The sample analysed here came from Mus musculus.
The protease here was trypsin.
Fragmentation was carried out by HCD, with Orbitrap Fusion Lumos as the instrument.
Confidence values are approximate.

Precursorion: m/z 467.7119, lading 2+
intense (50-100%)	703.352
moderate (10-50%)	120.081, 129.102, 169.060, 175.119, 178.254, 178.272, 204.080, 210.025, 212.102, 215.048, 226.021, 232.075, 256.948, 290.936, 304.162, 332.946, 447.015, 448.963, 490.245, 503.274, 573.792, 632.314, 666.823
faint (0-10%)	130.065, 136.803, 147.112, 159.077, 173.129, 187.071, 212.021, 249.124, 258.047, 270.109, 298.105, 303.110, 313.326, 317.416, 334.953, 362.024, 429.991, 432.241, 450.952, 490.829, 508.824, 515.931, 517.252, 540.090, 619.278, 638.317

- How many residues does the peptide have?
  Number of residues: 8.

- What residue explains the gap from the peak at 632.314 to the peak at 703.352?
  The difference is 71.038, which corresponds to alanine (A), residue mass 71.037.

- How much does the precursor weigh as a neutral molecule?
  Using (m/z − 1.00728) × 2, the mass is 933.409 Da.

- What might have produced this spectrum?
  AC[Carbamidomethyl]AEAWAR [0.99]

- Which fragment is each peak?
  y1: 175.12
a2: 204.08
b2: 232.08
b3: 303.11
y4: 503.27
y5: 632.31
y6: 703.35

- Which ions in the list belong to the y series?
  y1, y4, y5 and y6.

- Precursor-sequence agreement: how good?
  Theory gives m/z 467.7136; the error is then -3.7 ppm.

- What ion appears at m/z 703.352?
  It is y6 at m/z 703.352: the last 6 residues (AEAWAR), charge 1+.

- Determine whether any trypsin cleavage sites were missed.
  None were missed.